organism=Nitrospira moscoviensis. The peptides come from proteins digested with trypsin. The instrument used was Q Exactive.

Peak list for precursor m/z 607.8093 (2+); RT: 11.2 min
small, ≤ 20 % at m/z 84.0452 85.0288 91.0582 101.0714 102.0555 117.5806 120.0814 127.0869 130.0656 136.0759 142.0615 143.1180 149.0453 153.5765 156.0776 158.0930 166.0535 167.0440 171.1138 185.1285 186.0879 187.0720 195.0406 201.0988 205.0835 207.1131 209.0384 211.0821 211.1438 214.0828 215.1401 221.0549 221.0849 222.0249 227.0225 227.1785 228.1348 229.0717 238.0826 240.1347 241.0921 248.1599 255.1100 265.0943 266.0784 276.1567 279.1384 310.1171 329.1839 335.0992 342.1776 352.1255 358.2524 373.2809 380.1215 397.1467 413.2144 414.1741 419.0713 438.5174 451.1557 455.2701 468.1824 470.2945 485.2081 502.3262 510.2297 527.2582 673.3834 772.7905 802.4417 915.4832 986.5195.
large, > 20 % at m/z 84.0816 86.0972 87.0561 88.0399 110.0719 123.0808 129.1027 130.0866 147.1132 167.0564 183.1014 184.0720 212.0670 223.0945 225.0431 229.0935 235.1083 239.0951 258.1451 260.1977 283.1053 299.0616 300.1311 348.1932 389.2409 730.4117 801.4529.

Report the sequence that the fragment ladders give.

For the precursor at m/z 607.8093 in charge state 2+, the neutral mass is 1213.604 Da.

We read the y series from the C-terminus, starting from water plus a proton (19.018):
y1 147.1132: +128.0954 = K
y2 276.1567: +129.0435 = E
y3 389.2409: +113.0842 = L/I
y4 502.3262: +113.0853 = L/I
y6 673.3834: +171.0572 = a gap that could be G + N
y7 730.4117: +57.0283 = G
y8 801.4529: +71.0412 = A
y9 915.4832: +114.0303 = N
y10 986.5195: +71.0363 = A
The whole peptide (MH+) lies 228.09 above the last y ion, matching a gap that could be D + L/I, or E + V, or M + P, or N + N

b ladder, starting at 1.007 for a proton, read from the N-terminus:
b2 229.0935: +228.0862 = a gap that could be M + P, or N + N
b3 300.1311: +71.0376 = A
b4 414.1741: +114.0430 = N
b5 485.2081: +71.0340 = A

The steps fix [228.0862]ANAG[171.0572]LLEK, where a mass stands for residues that they leave open. Mass does not tell L from I, so L stands for either.

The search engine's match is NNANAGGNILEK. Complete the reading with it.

The gap of 228.0862 is NN, calculated 228.086.
The gap of 171.0572 is GN, calculated 171.064.
The whole peptide comes to 1213.605 Da, against 1213.604 measured.

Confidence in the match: 99%
Identified fragments: immonium E-H2O at 84.0452, immonium K-NH3 at 84.0816, immonium L/I at 86.0972, a1 at 87.0561, immonium E at 102.0555, y1-H2O at 129.1027, y1-NH3 at 130.0866, y1 at 147.1132, int(AGG) at 186.0879, a2 at 201.0988, b2-H2O at 211.0821, b2-NH3 at 212.0670, b2 at 229.0935, y2-H2O at 258.1451, y2 at 276.1567, b3-NH3 at 283.1053, b3 at 300.1311, int(GGNI) at 342.1776, y3 at 389.2409, b4-NH3 at 397.1467, b4 at 414.1741, b5-NH3 at 468.1824, b5 at 485.2081, y4 at 502.3262, y6 at 673.3834, y7 at 730.4117, y8 at 801.4529, y9 at 915.4832, y10 at 986.5195